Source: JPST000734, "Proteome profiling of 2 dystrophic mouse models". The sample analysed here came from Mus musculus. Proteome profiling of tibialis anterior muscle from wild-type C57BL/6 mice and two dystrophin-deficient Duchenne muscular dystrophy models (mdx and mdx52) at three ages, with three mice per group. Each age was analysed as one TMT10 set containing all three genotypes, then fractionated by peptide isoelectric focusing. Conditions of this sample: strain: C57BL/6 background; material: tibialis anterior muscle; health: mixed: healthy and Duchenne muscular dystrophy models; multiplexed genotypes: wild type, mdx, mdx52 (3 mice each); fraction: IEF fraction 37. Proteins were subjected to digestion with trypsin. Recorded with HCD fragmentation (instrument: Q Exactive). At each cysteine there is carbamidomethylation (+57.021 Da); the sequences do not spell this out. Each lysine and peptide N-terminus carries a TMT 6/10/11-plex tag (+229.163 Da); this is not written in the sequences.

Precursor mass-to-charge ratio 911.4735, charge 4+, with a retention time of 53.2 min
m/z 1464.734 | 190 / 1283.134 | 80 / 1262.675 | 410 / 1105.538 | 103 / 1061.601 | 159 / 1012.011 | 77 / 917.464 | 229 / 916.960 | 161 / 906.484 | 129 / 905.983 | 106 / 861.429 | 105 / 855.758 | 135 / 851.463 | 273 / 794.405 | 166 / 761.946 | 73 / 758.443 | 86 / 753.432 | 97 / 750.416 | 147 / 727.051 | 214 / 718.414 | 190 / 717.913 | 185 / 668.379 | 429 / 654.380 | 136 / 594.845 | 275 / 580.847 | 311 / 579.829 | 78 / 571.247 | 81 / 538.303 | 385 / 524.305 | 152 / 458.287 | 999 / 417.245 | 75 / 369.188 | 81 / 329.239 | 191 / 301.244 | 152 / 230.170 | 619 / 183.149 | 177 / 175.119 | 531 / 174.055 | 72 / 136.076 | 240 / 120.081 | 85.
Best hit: VNKDCIFVAW(+3.99)DRPDSDGGSPITGYLIER
Confidence: high
Mods: oxidation to kynurenine on W10
Molecular formula: C155[13C]8H254N40[15N]2O50S
Precursor error: +2.6 ppm
Share of listed intensity explained: 82%
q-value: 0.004
Source protein: Titin (Ttn, A2ASS6)
Species: Mus musculus
Residues whose order the peaks leave open: N2-D4, W10-D11, R12-D14, S15-D16, G17-S19, P20-I21, G23-L25, I26-E27
Peak labels: [(120.081, "F immonium"), (136.076, "Y immonium"), (175.119, "y1+"), (230.170, "whole tag"), (301.244, "a1+"), (329.239, "b1+"), (369.188, "internal DRP"), (417.245, "y3+"), (458.287, "b4++"), (538.303, "b5++"), (594.845, "b6++"), (668.379, "b7++"), (717.913, "b8++"), (718.414, "b8++ 13C"), (727.051, "b14+++"), (750.416, "y6+"), (753.432, "b9++"), (794.405, "b16+++"), (851.463, "y7+"), (861.429, "b19+++"), (905.983, "b11++"), (906.484, "b11++ 13C"), (916.960, "y17++"), (917.464, "y17++ 13C"), (1061.601, "y9+"), (1262.675, "y12+"), (1283.134, "b19-NH3++"), (1464.734, "y14+")]